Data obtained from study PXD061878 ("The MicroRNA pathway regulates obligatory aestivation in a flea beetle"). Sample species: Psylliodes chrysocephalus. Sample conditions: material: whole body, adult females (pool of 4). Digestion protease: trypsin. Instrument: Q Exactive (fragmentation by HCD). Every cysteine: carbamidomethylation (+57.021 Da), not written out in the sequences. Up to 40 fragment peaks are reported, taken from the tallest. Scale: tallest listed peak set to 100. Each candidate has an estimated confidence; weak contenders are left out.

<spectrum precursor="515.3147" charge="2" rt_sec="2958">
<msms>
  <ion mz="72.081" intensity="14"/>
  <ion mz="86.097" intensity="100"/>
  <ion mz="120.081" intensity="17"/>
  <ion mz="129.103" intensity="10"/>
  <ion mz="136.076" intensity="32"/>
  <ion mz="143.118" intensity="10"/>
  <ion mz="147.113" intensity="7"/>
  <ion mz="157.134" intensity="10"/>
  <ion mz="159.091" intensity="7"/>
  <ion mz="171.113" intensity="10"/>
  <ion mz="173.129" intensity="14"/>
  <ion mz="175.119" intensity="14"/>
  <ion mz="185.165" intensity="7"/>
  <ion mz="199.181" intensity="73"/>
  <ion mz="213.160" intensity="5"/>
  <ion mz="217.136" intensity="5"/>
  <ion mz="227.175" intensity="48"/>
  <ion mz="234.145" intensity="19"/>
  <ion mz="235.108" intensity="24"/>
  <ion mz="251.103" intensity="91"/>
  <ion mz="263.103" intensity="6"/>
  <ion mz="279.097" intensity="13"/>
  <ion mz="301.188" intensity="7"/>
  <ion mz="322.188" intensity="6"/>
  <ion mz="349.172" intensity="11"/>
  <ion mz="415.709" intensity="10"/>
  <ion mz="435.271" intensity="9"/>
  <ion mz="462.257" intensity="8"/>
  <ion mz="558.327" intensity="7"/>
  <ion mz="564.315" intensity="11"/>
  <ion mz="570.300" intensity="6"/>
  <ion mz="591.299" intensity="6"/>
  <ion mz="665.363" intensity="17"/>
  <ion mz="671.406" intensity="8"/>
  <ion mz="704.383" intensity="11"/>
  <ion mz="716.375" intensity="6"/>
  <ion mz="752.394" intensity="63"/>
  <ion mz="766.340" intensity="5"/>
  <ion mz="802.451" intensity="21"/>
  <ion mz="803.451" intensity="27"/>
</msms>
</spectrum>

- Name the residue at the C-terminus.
  That is lysine (K).

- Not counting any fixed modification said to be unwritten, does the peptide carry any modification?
  Yes: deamidation on N7.

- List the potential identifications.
  1. ILVLEIN[Deamidated]SK, very strong

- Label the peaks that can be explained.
  y1 (147.113), y2 (234.145), y3 (349.172), y4 (462.257), y5 (591.299), y6 (704.383), y7 (803.451), b2 (227.175), y1-H2O (129.103), a2 (199.181), int(LV-CO) (185.165), int(LV) (213.160), imm V (72.081), imm L/I (86.097)

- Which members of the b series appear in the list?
  b2.

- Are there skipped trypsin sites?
  No site was missed.

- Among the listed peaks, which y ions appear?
  y1, y2, y3, y4, y5, y6 and y7.

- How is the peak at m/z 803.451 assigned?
  That peak, m/z 803.451, is y7: the last 7 residues (VLEINSK), charge 1+.